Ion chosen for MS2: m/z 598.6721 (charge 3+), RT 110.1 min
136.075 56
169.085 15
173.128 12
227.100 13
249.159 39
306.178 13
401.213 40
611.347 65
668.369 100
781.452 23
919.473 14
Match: EVLKDVETVLGPLPER 90%
Modifications: none; Precursor mass error: +0.6 ppm; Share of listed intensity explained: 65%; Bond coverage: 4 of 15; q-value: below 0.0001; Protein's organism: Chlamydomonas reinhardtii; Residues whose order the peaks leave open: E1-V9, P12-L13, P14-R16
Explained peaks: y3 (401.21) | y5 (611.35) | y5(2+) (306.18) | y6 (668.37) | y7 (781.45) | internal-PE (227.10)

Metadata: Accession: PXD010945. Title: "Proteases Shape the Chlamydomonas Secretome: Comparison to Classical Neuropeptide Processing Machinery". The analysed material came from Chlamydomonas reinhardtii. Recorded for this sample: material: soluble secretome of mating gametes; extract: SDS-PAGE gel slice, tryptic digest. The proteins were cleaved with trypsin. Spectra were acquired on Orbitrap Fusion.